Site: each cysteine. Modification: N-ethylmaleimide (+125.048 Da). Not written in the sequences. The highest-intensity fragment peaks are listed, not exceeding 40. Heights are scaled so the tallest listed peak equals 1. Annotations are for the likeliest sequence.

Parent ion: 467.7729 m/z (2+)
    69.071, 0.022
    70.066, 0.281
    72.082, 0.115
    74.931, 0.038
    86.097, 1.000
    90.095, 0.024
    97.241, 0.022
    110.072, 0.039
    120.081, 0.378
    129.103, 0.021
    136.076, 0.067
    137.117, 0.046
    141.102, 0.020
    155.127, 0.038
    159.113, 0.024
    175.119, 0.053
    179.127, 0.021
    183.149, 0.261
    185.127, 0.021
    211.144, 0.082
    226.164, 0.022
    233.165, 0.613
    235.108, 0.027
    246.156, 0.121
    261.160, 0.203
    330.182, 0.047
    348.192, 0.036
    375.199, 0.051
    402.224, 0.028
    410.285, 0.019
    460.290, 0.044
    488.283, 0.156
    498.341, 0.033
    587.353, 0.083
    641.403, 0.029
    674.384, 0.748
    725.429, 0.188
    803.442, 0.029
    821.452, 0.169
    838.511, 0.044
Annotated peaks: Imm-V at 72.082, Imm-L/I at 86.097, Imm-F at 120.081, y1 at 175.119, a2 at 233.165, int. FS at 235.108, y2 at 246.156, b2 at 261.160, b3-H2O at 330.182, b3 at 348.192, y3 at 375.199, y7-H2O++ at 402.224, y4 at 488.283, y5 at 587.353, y6 at 674.384, y7-H2O at 803.442, y7 at 821.452
Candidate: IFSVLEAR
How sure: confident, 99%
Lower-ranked matches: none
Mods: none; Molecular formula: C43H71N11O12; Intensity explained: 73%; Bond coverage: 7 of 7; Protein's organism: Drosophila melanogaster; Order not shown by the fragments: none

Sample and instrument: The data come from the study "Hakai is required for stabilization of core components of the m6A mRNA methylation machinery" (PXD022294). The sample was sourced from Drosophila melanogaster. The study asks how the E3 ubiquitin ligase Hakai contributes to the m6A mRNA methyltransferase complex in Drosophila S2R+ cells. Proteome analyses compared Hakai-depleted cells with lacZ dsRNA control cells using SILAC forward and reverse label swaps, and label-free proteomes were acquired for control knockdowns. Recorded for this sample: strain: S2R+; material: cells; silac mix: Hakai knockdown (heavy) vs lacZ control knockdown (light), forward. For digestion, trypsin was used. Measured on Q Exactive Plus (HCD).